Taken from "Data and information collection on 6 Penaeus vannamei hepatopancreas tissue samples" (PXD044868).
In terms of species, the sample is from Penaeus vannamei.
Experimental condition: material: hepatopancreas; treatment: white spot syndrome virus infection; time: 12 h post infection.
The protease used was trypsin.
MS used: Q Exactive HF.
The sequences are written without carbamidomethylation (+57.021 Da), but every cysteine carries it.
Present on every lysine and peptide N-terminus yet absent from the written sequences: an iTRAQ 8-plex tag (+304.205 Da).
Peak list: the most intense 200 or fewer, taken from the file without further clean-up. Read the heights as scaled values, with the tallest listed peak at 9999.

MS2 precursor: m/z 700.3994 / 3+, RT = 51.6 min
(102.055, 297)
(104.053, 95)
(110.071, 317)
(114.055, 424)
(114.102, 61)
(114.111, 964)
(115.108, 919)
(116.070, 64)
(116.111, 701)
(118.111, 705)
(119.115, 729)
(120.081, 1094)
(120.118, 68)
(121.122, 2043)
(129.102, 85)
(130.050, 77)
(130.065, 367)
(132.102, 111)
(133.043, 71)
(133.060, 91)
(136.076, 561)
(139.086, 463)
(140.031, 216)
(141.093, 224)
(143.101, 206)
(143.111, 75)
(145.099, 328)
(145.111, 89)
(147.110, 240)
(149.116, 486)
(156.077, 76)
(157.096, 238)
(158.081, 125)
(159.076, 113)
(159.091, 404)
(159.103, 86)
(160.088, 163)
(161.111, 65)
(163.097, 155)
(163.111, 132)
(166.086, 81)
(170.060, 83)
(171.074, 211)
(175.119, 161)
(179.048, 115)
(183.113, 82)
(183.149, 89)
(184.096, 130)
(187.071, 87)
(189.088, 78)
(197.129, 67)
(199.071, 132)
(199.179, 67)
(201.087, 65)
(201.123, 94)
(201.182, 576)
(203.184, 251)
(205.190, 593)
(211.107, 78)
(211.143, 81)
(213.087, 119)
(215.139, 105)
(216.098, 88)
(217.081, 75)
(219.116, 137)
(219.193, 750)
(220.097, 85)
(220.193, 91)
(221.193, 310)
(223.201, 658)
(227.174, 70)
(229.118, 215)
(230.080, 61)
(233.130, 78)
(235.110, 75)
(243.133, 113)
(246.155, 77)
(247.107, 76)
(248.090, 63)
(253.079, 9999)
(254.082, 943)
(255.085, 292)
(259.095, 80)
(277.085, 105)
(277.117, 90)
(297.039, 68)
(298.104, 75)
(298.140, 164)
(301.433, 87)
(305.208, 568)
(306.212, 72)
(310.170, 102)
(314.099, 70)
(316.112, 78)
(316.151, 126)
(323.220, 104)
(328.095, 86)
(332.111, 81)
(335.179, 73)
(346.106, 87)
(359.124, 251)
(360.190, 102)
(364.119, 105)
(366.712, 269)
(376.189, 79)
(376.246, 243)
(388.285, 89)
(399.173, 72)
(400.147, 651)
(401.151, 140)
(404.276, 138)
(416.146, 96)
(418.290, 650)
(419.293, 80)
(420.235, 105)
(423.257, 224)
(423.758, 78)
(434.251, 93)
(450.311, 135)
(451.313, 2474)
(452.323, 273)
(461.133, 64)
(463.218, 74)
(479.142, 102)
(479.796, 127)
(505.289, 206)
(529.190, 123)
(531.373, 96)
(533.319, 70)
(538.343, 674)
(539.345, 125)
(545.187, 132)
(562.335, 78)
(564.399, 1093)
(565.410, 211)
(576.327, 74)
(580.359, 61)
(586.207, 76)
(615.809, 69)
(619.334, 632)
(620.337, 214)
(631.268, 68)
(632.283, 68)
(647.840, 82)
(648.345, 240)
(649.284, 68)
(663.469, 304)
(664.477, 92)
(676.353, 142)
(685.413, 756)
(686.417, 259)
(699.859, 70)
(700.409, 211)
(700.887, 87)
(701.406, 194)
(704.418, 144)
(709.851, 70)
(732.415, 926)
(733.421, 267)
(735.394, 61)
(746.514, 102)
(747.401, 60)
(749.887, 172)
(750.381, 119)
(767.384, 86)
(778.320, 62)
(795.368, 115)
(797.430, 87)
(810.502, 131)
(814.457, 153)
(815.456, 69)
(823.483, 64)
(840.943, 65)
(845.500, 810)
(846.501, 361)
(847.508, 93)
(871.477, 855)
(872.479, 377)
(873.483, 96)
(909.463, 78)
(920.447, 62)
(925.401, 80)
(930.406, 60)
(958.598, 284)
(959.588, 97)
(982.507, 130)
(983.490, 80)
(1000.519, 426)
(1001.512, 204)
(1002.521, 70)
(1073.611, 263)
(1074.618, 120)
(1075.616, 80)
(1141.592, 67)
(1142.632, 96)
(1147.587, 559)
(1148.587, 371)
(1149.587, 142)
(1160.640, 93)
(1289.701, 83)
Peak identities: 451.313: y1; 564.399: y2; 663.469: y3; 810.502: y4; 1141.592: y7; 376.246: b1; 505.289: b2; 619.334: b3; 732.415: b4; 845.500: b5; 1073.611: b7; 1160.640: b8; 1142.632: b8-18; 704.418: a4; 298.140: internal-LDS-18; 316.151: internal-LDS; 479.142: internal-DSEM[+15.9949]; 102.055: immonium E; 104.053: immonium M; 114.102: tag reporter; 114.111: tag reporter; 115.108: tag reporter; 116.111: tag reporter; 118.111: tag reporter; 119.115: tag reporter; 120.118: tag reporter; 121.122: tag reporter; 620.337: b3 iso1; 664.477: y3 iso1; 733.421: b4 iso1; 846.501: b5 iso1; 847.508: b5 iso2; 1074.618: b7 iso1; 1075.616: b7 iso2
Candidates, best first:
1) AENLLLDSEM[+15.9949]VIK (99%)
Mods: oxidation on M10 | Calculated monoisotopic mass: 2098.1805 Da | Share of listed intensity explained: 28% | Bonds covered: 12 of 12 | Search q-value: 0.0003 | Source protein: non-specific serine/threonine protein kinase (C7M84_017236, A0A3R7M1P5) | Residues: 112-124 | Species: Penaeus vannamei | Neutral mass: 2098.176 Da | Order taken from the database: none